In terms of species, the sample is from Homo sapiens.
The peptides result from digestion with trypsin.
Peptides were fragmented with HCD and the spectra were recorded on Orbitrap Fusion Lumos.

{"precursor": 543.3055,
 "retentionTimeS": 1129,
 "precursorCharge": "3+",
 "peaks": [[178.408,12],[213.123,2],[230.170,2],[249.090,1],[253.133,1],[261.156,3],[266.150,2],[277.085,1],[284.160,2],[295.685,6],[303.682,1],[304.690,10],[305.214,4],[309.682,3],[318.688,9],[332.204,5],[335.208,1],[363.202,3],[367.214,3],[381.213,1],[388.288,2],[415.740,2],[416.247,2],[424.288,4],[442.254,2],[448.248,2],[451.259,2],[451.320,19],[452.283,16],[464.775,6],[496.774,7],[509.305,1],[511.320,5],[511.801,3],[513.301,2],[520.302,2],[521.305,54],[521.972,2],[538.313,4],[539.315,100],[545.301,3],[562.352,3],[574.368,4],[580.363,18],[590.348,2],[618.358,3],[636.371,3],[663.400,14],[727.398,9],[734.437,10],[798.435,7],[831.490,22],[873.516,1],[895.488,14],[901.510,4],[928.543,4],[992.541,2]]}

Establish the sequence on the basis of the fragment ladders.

Taking the precursor at m/z 543.3055 with its charge of 3+, we get a neutral mass of 1626.895 Da.

y ions read from the C-terminal end; the starting point is water plus a proton (19.018):
y1 451.320: +432.302 = K(+304.21)
y2 580.363: +129.043 = E
y3 727.398: +147.035 = M(+15.99)
y4 798.435: +71.037 = A
y5 895.488: +97.053 = P
y6 992.541: +97.053 = P
The gap from the last y ion to the whole peptide (MH+) is 635.36, which corresponds to a gap that this step does not resolve

b series, N-terminal end first, starting from the mass of a proton (1.007):
b1 452.283: +451.276 = F with the terminal +304.21
b2 539.315: +87.032 = S
b3 636.371: +97.056 = P
b? 901.510: +265.139 = a gap that this step does not resolve
From the last b ion to the whole peptide (MH+ - H2O): 708.38 = a gap that this step does not resolve

For the matched peptide, (+304.21)-FSPPPAM(+15.99)EK(+304.21), the calculated mass is 1626.894 Da.

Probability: 99%
Peaks accounted for:
| m/z | ion |
|---|---|
| 249.090 | internal M(+15.99)E-CO |
| 266.150 | internal PPA |
| 277.085 | internal M(+15.99)E |
| 305.214 | tag ion |
| 363.202 | internal PPPA |
| 416.247 | y5-CH4SO++ |
| 424.288 | a1 |
| 448.248 | y5++ |
| 451.320 | y1 |
| 452.283 | b1 |
| 464.775 | y6-CH4SO++ |
| 496.774 | y6++ |
| 511.320 | a2 |
| 513.301 | y7-CH4SO++ |
| 521.305 | b2-H2O |
| 521.972 | parent-CH4SO+++ |
| 539.315 | b2 |
| 545.301 | y7++ |
| 562.352 | y2-H2O |
| 580.363 | y2 |
| 618.358 | b3-H2O |
| 636.371 | b3 |
| 663.400 | y3-CH4SO |
| 727.398 | y3 |
| 734.437 | y4-CH4SO |
| 798.435 | y4 |
| 831.490 | y5-CH4SO |
| 873.516 | a6 |
| 895.488 | y5 |
| 901.510 | b6 |
| 928.543 | y6-CH4SO |
| 992.541 | y6 |